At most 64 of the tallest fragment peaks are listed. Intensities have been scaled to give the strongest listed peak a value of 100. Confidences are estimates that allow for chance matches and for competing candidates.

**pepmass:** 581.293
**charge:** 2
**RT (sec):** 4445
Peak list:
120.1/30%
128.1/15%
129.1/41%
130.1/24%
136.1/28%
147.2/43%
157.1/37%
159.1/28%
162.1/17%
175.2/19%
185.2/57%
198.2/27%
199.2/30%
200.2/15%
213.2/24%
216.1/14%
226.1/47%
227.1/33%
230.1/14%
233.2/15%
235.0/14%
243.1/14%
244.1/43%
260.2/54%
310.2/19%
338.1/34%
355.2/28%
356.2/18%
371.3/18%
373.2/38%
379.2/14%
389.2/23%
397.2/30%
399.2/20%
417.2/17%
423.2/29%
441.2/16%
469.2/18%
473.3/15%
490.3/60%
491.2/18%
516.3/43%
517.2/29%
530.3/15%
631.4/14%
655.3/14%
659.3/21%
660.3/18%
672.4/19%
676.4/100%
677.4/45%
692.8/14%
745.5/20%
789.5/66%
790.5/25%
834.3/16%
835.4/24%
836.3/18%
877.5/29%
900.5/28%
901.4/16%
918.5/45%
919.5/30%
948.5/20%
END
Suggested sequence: [Acetyl]-SNELWTEIK [about even, 45%]
Measured neutral mass: 1160.571 Da
Peak annotations:
129.1,y1-18
147.2,y1
159.1,immonium W
216.1,a2
226.1,b2-18
243.1,y2-17
244.1,b2
260.2,y2
355.2,b3-18
371.3,y3-18
373.2,b3
389.2,y3
469.2,b4-17
473.3,y4-17
490.3,y4
491.2,y4 isotope
655.3,b5-17
659.3,y5-17
672.4,b5
676.4,y5
677.4,y5 isotope
789.5,y6
790.5,y6 isotope
900.5,y7-18
918.5,y7
919.5,y7 isotope

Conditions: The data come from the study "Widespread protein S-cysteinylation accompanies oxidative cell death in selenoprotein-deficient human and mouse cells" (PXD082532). Species listed for the study: Homo sapiens and Mus musculus. The sample: extract: in-gel tryptic digest. Proteolysis: trypsin. Mass spectrometer: Orbitrap Fusion Lumos. Fragmentation method: HCD. Expect fragment mass errors of up to 0.5 m/z.